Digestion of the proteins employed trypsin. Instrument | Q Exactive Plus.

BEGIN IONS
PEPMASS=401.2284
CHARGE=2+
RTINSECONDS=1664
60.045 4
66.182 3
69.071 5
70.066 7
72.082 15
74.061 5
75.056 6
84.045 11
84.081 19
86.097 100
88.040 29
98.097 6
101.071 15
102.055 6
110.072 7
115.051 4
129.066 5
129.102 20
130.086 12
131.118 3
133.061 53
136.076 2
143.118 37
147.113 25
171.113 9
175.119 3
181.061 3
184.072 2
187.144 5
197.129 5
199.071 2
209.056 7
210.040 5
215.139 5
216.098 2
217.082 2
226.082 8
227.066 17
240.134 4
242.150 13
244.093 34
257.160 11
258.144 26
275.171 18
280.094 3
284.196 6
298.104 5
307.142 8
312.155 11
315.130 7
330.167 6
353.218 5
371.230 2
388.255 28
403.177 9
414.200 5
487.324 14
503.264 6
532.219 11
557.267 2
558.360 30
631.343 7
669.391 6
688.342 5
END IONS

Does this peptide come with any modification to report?
No reportable modification.

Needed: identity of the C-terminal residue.
Lysine, i.e. K.

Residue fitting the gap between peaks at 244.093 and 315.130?
Gap: 71.037 | Match: alanine (A) | Residue mass: 71.037

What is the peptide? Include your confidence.
#1 DQAVLQK: 0.99

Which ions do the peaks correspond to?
{"147.11": "y(1) +K", "275.17": "y(2) +Q", "388.26": "y(3) +L", "487.32": "y(4) +V", "558.36": "y(5) +A", "244.09": "b(2) +DQ", "315.13": "b(3) +A", "414.20": "b(4) +V", "129.10": "y(1)-H2O", "130.09": "y(1)-NH3", "257.16": "y(2)-H2O", "258.14": "y(2)-NH3", "371.23": "y(3)-NH3", "669.39": "y(6)-NH3", "226.08": "b(2)-H2O", "227.07": "b(2)-NH3", "298.10": "b(3)-NH3", "88.04": "a(1)", "216.10": "a(2)", "143.12": "int(AV-CO)", "171.11": "int(AV)", "242.15": "int(LQ)", "284.20": "int(AVL)", "72.08": "imm(V)", "84.05": "imm(Q-NH3)", "84.08": "imm(K-NH3)", "86.10": "imm(L/I)", "101.07": "imm(Q)"}

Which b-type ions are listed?
b2, b3 and b4.

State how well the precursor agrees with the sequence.
Theory gives m/z 401.2269; the error is then +3.8 ppm.

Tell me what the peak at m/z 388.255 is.
The identity of the m/z 388.255 peak is y(3): the last 3 residues (LQK), charge 1+.